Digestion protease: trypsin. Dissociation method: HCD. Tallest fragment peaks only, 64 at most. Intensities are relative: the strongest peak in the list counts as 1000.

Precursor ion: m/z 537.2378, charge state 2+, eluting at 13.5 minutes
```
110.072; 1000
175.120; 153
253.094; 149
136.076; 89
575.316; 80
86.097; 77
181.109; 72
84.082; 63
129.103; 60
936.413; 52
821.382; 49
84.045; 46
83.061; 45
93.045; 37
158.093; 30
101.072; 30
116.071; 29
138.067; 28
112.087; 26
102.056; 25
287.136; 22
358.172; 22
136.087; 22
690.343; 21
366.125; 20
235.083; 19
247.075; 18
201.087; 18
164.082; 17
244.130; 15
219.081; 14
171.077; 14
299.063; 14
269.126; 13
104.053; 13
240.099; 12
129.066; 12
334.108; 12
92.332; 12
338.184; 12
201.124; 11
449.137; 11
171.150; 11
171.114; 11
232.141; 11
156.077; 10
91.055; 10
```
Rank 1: HDMDSLAER
Estimated confidence: secure
Modified residues: none
Molecular formula: C42H68N14O17S
Theoretical neutral mass: 1072.4608 Da
Precursor error: +0.3 ppm
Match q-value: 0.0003
Neutral mass: 1072.461 Da
Order taken from the database: S5-E8
Annotation: 175.120 (y(1)); 575.316 (y(5)); 690.343 (y(6)); 821.382 (y(7)); 936.413 (y(8)); 253.094 (b(2)); 158.093 (y(1)-NH3); 287.136 (y(2)-NH3); 358.172 (y(3)-NH3); 235.083 (b(2)-H2O); 366.125 (b(3)-H2O); 201.087 (int AE); 201.124 (int SL); 219.081 (int DM-CO); 247.075 (int DM); 334.108 (int MDS); 449.137 (int DMDS); 84.045 (E-H2O immonium); 86.097 (L/I immonium); 102.056 (E immonium); 104.053 (M immonium); 110.072 (H immonium); 112.087 (R-NH3 immonium)